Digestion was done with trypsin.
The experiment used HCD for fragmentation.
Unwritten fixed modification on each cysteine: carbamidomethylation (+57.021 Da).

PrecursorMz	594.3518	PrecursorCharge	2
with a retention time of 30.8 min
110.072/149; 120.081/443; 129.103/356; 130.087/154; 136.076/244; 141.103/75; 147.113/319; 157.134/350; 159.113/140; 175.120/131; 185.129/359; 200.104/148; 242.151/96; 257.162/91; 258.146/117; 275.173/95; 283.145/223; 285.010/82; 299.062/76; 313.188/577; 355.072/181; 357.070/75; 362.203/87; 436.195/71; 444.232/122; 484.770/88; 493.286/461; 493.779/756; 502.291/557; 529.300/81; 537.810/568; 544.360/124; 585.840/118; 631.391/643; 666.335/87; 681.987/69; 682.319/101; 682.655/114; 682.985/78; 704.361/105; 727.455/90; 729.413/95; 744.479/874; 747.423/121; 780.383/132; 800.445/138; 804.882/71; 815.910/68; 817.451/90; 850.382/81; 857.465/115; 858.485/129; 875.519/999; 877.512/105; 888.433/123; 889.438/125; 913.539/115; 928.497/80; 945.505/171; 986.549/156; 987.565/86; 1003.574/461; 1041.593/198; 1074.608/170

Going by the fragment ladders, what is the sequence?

At charge 2+, a precursor m/z of 594.3518 gives a neutral mass of 1186.689 Da.

With water plus a proton (19.018) as the starting point, the y ladder from the C-terminus reads:
y1 147.113: +128.095 = K
y2 275.173: +128.060 = Q
y4 544.360: +269.187 = possibly L/I + R
y5 631.391: +87.031 = S
y6 744.479: +113.088 = L/I
y7 875.519: +131.040 = M
y8 1003.574: +128.055 = Q
y9 1074.608: +71.034 = A
Between the last y ion and the whole peptide (MH+): 113.09 = L/I

Reading from the N-terminal end, the b series starts at a proton (1.007):
b2 185.129: +184.122 = possibly A + L/I
b3 313.188: +128.059 = Q
b4 444.232: +131.044 = M
b 800.445: +356.213 = an unresolved gap
b 913.539: +113.094 = L/I
b 1041.593: +128.054 = Q
From the final b ion to the whole peptide (MH+ minus water): 128.09 = K

Joining the ladders at b 800.445 and y 544.360: 156.10 = R

The match is the peptide LAQMLSRLQK. Its calculated mass is 1186.686 Da. Telling L from I takes more than these masses.

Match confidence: 99%
Marked peaks: [(875.519, "y_7"), (744.479, "y_6"), (493.779, "y_8-NH3^2+"), (631.391, "y_5"), (313.188, "b_3"), (537.810, "y_9^2+"), (502.291, "y_8^2+"), (493.286, "y_8-H2O^2+"), (1003.574, "y_8"), (185.129, "b_2"), (129.103, "y_1-H2O"), (157.134, "a_2"), (147.113, "y_1"), (1041.593, "b_9"), (1074.608, "y_9"), (986.549, "y_8-NH3"), (130.087, "y_1-NH3"), (200.104, "internal AQ"), (800.445, "b_7"), (858.485, "y_7-NH3"), (544.360, "y_4"), (444.232, "b_4"), (585.840, "prec-NH3^2+"), (258.146, "y_2-NH3"), (913.539, "b_8"), (242.151, "internal LQ"), (275.173, "y_2"), (257.162, "y_2-H2O"), (727.455, "y_6-NH3"), (529.300, "y_9-NH3^2+")]